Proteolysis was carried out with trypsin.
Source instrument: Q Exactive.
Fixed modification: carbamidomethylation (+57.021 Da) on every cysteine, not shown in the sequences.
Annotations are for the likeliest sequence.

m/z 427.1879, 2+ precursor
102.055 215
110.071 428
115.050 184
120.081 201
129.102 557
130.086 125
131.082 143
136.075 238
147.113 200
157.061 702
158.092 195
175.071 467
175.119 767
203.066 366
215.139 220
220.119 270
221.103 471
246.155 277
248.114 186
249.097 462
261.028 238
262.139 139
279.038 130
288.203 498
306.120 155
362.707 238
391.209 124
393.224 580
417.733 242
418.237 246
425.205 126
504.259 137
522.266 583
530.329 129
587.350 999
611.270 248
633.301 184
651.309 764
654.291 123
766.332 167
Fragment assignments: y1 175.12 | y2 246.16 | y3 393.22 | y4 522.27 | y5 651.31 | y6 766.33 | b2 203.07 | y1-NH3 158.09 | y4-H2O 504.26 | y5-H2O 633.30 | a2 175.07 | imm. E 102.06 | imm. F 120.08
Candidate sequences:
  SDEEFAR, probability 0.99
Modified residues: none
Chemical formula: C35H52N10O15
Mass error: -0.1 ppm
Backbone bonds with an ion: 6 of 6
Neutral mass: 852.361 Da
Order not fixed by the main ion series: none